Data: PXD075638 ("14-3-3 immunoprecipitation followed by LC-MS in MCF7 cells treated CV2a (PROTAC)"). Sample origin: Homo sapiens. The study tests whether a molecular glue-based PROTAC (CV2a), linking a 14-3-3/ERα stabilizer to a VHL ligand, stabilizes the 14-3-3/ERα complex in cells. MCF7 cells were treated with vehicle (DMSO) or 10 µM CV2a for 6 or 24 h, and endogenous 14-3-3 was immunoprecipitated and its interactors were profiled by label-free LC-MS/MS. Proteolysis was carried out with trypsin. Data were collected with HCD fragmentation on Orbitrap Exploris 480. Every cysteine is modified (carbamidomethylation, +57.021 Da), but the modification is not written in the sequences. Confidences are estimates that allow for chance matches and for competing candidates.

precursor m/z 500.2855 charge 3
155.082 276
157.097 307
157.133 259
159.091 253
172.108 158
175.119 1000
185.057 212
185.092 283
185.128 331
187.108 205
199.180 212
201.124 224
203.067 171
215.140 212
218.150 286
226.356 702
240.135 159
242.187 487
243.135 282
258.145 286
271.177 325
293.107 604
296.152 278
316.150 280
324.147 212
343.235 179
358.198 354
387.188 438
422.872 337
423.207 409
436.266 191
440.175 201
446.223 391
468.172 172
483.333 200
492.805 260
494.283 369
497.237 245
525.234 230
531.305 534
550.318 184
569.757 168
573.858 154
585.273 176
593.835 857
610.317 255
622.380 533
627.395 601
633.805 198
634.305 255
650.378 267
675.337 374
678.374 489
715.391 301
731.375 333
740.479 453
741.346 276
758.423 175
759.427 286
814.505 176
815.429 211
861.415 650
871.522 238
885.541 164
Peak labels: a2+ = 172.11; y1+ = 175.12; int(LSD) = 316.15; int(ALSD) = 387.19; y7++ = 436.27; y8++ = 492.81; precursor-H2O+++ = 494.28; b5-H2O+ = 497.24; y9++ = 550.32; y10++ = 593.84; b6-H2O+ = 610.32; y5+ = 627.40; y11++ = 650.38; y6+ = 740.48; y7+ = 871.52
ID: QALSDLMIKPVQR
Assignment confidence: 99%
PTMs: none | Calculated monoisotopic mass: 1497.8337 Da | Bonds covered: 8 of 12 | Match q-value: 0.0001 | Protein's organism: Homo sapiens | Order not fixed by the main ion series: Q1-A2, K9-Q12